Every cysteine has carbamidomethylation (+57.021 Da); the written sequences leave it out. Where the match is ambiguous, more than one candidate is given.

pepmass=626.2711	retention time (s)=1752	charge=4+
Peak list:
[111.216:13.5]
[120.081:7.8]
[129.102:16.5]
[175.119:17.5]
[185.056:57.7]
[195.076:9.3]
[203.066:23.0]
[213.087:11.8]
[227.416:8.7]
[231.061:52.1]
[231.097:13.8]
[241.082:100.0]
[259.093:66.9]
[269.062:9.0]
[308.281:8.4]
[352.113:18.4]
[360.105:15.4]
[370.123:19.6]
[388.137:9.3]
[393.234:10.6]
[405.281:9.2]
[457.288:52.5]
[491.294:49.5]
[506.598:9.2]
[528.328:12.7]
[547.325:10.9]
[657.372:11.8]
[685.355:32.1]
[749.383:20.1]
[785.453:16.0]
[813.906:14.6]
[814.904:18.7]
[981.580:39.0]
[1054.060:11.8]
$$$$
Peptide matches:
1. DDEEEEEEEEEEPVKEAPGKR (prob. 0.99)
Modifications: none | Elemental formula: C101H156N26O48 | Mass error: -0.5 ppm | Measured neutral mass: 2501.055 Da | Order taken from the database: P13-V14, P18-K20
Assigned peaks: int. EE-H2O (241.082); int. EE (259.093); y4+ (457.288); b2+ (231.061); y9++ (491.294); y9+ (981.580); a2+ (203.066); y13++ (749.383); int. EEE-H2O (370.123); y1+ (175.119); y7+ (785.453); b3+ (360.105); y14++ (813.906); int. EE-CO (231.097); y5+ (528.328); y6+ (657.372); y7++ (393.234); int. EEE (388.137)

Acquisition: The sample under study is from Homo sapiens. The technique used to fragment the peptides was HCD.